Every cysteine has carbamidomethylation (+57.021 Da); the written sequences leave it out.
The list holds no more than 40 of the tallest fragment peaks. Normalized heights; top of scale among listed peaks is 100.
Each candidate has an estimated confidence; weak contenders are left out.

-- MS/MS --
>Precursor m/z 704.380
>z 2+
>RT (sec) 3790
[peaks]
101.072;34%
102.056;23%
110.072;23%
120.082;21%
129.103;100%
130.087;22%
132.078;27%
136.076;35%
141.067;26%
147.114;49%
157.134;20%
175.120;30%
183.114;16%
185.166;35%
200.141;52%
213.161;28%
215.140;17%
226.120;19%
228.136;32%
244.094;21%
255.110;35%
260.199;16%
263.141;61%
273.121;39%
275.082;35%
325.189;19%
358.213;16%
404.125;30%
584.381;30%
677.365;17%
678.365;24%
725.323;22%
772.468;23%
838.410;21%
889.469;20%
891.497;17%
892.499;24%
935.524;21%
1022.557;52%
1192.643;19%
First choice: GTNISYTSPQVLK
Certainty: 99%
Modifications: none | Chemical formula: C62H102N16O21 | Monoisotopic mass: 1406.7405 Da | Matched intensity: 43% | Cleavages seen: 7 of 12 | Protein: Exocyst complex component SEC5 (SEC5, A0A1D8PQC5) | Residues: 812-824 | Neutral mass: 1406.745 Da | Residues whose order the peaks leave open: G1-N3, T7-S8, P9-V11
Peak assignments: y1 at 147.114 | y2 at 260.199 | y5 at 584.381 | y7 at 772.468 | y8 at 935.524 | y9 at 1022.557 | b3 at 273.121 | y1-18 at 129.103 | y1-17 at 130.087 | b2-18 at 141.067 | b3-18 at 255.110 | int PQV at 325.189 | immonium Q at 101.072 | immonium Y at 136.076

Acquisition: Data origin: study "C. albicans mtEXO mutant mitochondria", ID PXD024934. Sampled organism(s): Candida albicans. Sample details: material: isolated mitochondria; extract: FASP trypsin digest. Peptides were generated by digestion with trypsin. Precursors were fragmented using HCD; instrument: LTQ Orbitrap Elite.